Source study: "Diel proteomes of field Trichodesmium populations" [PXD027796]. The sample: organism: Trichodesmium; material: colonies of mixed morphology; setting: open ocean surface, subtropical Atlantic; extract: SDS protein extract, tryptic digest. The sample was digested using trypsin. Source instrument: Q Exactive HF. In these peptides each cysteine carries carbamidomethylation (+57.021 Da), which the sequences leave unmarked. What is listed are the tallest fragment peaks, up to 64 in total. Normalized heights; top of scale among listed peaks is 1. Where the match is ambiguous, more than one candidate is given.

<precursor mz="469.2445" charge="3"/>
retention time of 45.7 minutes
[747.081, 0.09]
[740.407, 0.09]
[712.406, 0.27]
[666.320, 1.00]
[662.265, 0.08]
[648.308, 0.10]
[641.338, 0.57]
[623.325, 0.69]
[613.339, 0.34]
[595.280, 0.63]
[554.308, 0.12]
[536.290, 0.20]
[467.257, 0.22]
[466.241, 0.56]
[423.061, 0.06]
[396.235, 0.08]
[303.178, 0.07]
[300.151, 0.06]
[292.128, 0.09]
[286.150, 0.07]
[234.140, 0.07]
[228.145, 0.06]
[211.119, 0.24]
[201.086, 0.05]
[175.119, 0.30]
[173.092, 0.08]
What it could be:
1. ARPASASVAEYQR, probability 80%
2. ARPAASSVAEYQR, probability 5%
Another sequence also explains some of the peaks.
Fragment matches under the best match: 173.092 internal-AE-CO, 175.119 y1, 201.086 internal-AE, 211.119 b2-NH3, 228.145 b2, 286.150 y2-NH3, 292.128 internal-YQ, 303.178 y2, 396.235 b4, 466.241 y3, 536.290 b6-H2O, 554.308 b6, 595.280 y4, 613.339 a7, 623.325 b7-H2O, 641.338 b7, 648.308 y5-H2O, 666.320 y5, 712.406 a8, 740.407 b8